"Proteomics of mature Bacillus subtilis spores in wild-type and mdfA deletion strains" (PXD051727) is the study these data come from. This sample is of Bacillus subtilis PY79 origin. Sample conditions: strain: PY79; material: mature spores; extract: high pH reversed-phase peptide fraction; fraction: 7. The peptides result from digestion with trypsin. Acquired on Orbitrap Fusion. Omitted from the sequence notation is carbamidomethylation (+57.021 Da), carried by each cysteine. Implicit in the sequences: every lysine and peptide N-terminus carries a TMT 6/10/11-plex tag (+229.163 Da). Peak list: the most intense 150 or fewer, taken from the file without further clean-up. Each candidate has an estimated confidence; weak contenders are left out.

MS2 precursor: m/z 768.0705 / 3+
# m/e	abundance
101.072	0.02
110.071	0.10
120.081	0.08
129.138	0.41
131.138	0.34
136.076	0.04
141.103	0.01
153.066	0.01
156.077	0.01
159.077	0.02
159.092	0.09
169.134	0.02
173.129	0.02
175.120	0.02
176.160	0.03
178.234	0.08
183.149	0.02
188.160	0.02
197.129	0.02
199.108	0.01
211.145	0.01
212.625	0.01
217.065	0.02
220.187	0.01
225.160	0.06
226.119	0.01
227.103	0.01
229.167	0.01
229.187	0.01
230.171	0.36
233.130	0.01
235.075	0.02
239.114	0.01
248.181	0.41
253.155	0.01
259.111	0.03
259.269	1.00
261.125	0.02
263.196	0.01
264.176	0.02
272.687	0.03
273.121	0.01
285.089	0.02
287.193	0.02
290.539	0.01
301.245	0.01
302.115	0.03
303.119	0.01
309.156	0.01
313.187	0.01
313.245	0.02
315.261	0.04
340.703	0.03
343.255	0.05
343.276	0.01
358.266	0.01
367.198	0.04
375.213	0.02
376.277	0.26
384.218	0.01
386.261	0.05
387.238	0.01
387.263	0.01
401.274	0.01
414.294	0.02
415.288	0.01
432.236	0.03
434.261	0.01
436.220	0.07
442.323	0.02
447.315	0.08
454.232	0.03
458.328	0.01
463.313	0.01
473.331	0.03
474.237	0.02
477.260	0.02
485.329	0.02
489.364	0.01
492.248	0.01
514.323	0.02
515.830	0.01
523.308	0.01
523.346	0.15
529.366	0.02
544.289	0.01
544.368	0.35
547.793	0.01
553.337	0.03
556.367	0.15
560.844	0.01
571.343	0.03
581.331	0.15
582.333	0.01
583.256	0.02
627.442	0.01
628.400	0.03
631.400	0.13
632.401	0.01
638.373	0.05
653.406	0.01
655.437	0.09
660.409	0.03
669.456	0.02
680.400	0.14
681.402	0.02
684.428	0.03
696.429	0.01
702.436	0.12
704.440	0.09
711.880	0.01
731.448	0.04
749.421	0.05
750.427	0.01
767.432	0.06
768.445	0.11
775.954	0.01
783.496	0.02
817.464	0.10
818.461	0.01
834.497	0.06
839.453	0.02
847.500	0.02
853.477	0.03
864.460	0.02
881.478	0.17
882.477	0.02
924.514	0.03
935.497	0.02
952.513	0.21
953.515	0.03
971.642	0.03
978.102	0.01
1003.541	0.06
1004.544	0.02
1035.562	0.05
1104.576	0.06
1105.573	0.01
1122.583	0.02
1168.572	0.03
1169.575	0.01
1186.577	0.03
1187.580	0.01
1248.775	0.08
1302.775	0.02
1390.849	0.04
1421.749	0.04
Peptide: FGFVSNAM[Oxidation]SLWDASPAK, high, 99%
Modified residues: oxidation on M8 | Molecular formula: C100[13C]8H162N22[15N]2O29S | Intensity explained: 45% | Backbone bonds with an ion: 13 of 16 | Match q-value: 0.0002 | From protein: UV DNA damage endonuclease (uvsE, P45864) | Organism: Bacillus subtilis | Residues whose order the peaks leave open: F1-G2, S5-N6, M8-S9
Marked peaks: 129.138 -> tag reporter | 230.171 -> intact tag | 544.368 -> y3 | 131.138 -> tag reporter | 376.277 -> y1 | 952.513 -> b7 | 881.478 -> b6 | 581.331 -> b3 | 680.400 -> b4 | 631.400 -> y4 | 702.436 -> y5 | 817.464 -> y6 | 159.092 -> immonium W | 447.315 -> y2 | 120.081 -> immonium F | 1003.541 -> y7 | 749.421 -> b5-H2O | 1421.749 -> b11-CH4SO | 553.337 -> a3 | 272.687 -> y3++ | 1168.572 -> b9-H2O | 1186.577 -> b9 | 684.428 -> y5-H2O | 953.515 -> b7 13C | 853.477 -> a6 | 924.514 -> a7 | 681.402 -> b4 13C | 1004.544 -> y7 13C | 1122.583 -> b9-CH4SO | 264.176 -> y3-NH3++ | 882.477 -> b6 13C | 1169.575 -> b9-H2O 13C | 434.261 -> b2 | 358.266 -> y1-H2O | 273.121 -> internal-SNA | 750.427 -> b5-H2O 13C | 1187.580 -> b9 13C | 632.401 -> y4 13C | 582.333 -> b3 13C | 818.461 -> y6 13C